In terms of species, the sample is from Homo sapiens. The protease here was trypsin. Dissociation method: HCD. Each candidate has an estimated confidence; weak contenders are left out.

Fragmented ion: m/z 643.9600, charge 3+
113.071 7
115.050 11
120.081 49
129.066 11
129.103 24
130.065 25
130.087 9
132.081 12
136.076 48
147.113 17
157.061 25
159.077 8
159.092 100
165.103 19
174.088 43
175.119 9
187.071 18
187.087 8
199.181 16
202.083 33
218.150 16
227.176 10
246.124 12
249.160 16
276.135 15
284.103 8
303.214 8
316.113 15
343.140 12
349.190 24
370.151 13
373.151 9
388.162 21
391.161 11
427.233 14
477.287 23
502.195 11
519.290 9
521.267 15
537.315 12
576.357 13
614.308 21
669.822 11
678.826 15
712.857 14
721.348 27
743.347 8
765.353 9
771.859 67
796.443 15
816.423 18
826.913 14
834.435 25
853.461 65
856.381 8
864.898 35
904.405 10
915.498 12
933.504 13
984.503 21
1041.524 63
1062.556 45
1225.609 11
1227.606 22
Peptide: NSWGEEWGMGGYVKMAK (very high)
PTMs: none; Monoisotopic mass: 1928.8549 Da; Error: +1.7 ppm; Cleavages seen: 14 of 16; Species: Homo sapiens; Stretches of unproven order: N1-S2, G11-Y12
Fragment annotation: 159.092: imm. W, 771.859: y_14 2+, 853.461: y_8, 1041.524: y_10, 136.076: imm. Y, 174.088: a_2, 864.898: y_15 2+, 202.083: b_2, 349.190: y_3, 129.103: y_1-H2O, 477.287: y_4, 1227.606: y_11, 984.503: y_9, 388.162: b_3, 614.308: y_11 2+, 187.071: internal GE, 147.113: y_1, 218.150: y_2, 521.267: y_10 2+, 678.826: y_12 2+, 316.113: internal GEE, 796.443: y_7, 427.233: y_8 2+, 576.357: y_5, 370.151: b_3-H2O, 502.195: internal WGEE, 669.822: y_12-H2O 2+, 115.050: internal GG, 373.151: internal WGE, 130.087: y_1-NH3, 856.381: y_15-NH3 2+, 159.077: internal GE-CO, 743.347: y_13 2+